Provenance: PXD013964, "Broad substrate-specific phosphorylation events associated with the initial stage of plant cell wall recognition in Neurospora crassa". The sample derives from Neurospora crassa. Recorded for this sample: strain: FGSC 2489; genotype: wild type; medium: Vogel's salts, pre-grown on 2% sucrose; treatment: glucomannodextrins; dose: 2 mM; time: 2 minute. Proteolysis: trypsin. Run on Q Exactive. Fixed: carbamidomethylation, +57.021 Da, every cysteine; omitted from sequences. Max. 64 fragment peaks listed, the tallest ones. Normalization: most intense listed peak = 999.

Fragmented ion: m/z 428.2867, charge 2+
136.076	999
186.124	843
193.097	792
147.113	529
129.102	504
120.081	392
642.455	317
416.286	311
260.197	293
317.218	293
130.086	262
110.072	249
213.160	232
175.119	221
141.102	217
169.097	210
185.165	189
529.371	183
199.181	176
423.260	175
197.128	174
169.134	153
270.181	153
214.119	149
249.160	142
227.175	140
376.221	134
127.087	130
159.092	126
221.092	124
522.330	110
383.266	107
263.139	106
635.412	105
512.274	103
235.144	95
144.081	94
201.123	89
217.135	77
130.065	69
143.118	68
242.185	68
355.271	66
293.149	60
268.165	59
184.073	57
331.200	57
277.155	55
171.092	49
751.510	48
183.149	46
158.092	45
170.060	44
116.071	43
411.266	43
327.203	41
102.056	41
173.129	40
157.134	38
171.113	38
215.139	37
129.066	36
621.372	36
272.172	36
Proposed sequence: NVLIVGLK
Probability correct: 0.99
PTMs: none; Matched intensity: 40%; Bond coverage: 6 of 7; Protein: Ubiquitin-activating enzyme E1 1 (NCU04370, Q7RWR0); Protein positions: 52-59; Neutral mass: 854.559 Da; Order not shown by the fragments: N1-V2
Ion assignments: {"a2": 186.12, "y1": 147.11, "y1-H2O": 129.10, "y6": 642.46, "y4": 416.29, "y2": 260.20, "y3": 317.22, "y1-NH3": 130.09, "y5": 529.37, "b4-NH3": 423.26, "int. IVG": 270.18, "b2": 214.12, "b5-NH3": 522.33, "int. LIVG": 383.27, "y2-H2O": 242.19, "b3": 327.20}